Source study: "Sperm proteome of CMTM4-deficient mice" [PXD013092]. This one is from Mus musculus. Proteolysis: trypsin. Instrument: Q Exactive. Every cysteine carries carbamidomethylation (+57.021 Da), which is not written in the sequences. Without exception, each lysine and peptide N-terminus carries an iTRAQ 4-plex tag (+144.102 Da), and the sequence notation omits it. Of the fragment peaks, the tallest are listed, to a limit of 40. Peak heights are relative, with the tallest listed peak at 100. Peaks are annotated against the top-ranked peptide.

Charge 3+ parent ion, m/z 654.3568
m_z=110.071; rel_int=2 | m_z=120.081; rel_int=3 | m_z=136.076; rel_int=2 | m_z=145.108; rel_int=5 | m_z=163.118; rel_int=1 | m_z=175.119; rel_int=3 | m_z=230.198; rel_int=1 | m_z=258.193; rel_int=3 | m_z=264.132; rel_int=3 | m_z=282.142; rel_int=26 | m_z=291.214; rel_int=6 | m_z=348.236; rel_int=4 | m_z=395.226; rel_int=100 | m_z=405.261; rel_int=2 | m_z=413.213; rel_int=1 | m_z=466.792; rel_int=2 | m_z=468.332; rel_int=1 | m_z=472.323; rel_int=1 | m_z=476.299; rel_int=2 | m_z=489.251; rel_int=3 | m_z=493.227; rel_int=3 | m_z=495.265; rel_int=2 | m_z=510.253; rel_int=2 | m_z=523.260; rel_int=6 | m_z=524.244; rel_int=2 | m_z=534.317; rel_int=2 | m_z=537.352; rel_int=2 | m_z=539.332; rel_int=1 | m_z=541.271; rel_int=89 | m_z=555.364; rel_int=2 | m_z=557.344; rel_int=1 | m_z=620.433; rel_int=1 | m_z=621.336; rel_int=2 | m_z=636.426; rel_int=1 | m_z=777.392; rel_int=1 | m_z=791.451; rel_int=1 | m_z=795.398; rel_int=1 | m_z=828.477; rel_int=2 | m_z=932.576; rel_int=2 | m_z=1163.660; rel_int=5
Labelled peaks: 291.214 [y1] | 620.433 [y3] | 932.576 [y6] | 466.792 [y6^2] | 258.193 [b1] | 621.336 [b4] | 795.398 [b6] | 777.392 [b6-H2O] | 230.198 [a1] | 120.081 [F immonium] | 145.108 [whole tag]
Rank 1: LTFDSSFSPNTGKK
Est. probability: 90%
Elemental formula: C80[13C]9H141N20[15N]3O26
Calculated monoisotopic mass: 1960.0631 Da
Mass error: -7.4 ppm
Explained intensity: 9%
Cleavages seen: 6 of 13
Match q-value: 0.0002
Protein: Non-selective voltage-gated ion channel VDAC1 (Vdac1, Q60932)
Order not fixed by the main ion series: T2-D4, F7-S8, P9-T11, G12-K13